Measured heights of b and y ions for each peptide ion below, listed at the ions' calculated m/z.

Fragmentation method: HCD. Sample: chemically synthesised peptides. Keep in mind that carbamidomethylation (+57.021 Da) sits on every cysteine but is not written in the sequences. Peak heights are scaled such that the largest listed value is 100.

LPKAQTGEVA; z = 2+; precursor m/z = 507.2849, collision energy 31
189.123 32 y2
211.144 7 b2
339.239 3 b3
348.706 2 b7++
410.276 2 b4
413.227 21 b8++
450.743 6 y9++
462.761 7 b9++
538.335 8 b5
604.294 15 y6
639.382 6 b6
696.404 9 b7
803.426 7 y8
825.446 100 b8
900.479 14 y9
924.515 7 b9

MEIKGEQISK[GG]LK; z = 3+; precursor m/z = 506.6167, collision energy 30
147.113 24 y1
260.197 21 y2
261.090 30 b2
408.700 10 b7++
502.335 17 y3
572.838 32 y9++
589.367 100 y4
629.380 55 y10++
688.333 8 b6
693.901 46 y11++
702.451 24 y5
816.392 30 b7
1016.573 29 y8

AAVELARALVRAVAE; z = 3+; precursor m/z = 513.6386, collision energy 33
143.081 14 b2
148.060 5 y1
219.098 3 y2
242.150 4 b3
492.801 1 y9++
528.320 9 y10++
575.856 4 b11++
584.862 40 y11++
611.375 2 b12++
644.373 3 y6
649.383 93 y12++
660.909 4 b13++
696.428 3 b14++
698.917 100 y13++
734.436 26 y14++
757.457 1 y7
828.494 2 y8

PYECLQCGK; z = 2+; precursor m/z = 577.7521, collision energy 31
147.113 32 y1
204.134 21 y2
261.123 30 b2
364.165 35 y3
390.166 25 b3
492.223 16 y4
605.308 36 y5
765.338 46 y6
894.381 100 y7
1057.444 78 y8

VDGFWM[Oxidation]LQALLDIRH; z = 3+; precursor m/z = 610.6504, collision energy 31
156.077 53 y1
213.135 4 y3++
215.103 74 b2
272.124 44 b3
312.178 26 y2
327.190 12 y5++
383.732 5 y6++
419.193 12 b4
419.251 6 y7++
425.262 100 y3
483.280 6 y8++
539.822 12 y9++
540.289 89 y4
605.272 7 b5
613.340 21 y10++
653.373 96 y5
706.379 63 y11++
752.307 20 b6
766.457 59 y6
779.914 9 y12++
808.424 26 y13++
837.494 88 y7
865.391 9 b7
865.938 32 y14++
965.553 44 y8
993.450 4 b8
1064.487 10 b9
1078.637 40 y9
1225.672 11 y10

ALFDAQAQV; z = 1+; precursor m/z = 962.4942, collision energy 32
185.128 100 b2
246.145 42 y2
317.182 18 y3
332.197 27 b3
445.241 20 y4
447.224 100 b4
518.261 86 b5
646.320 56 b6
717.357 81 b7
845.415 16 b8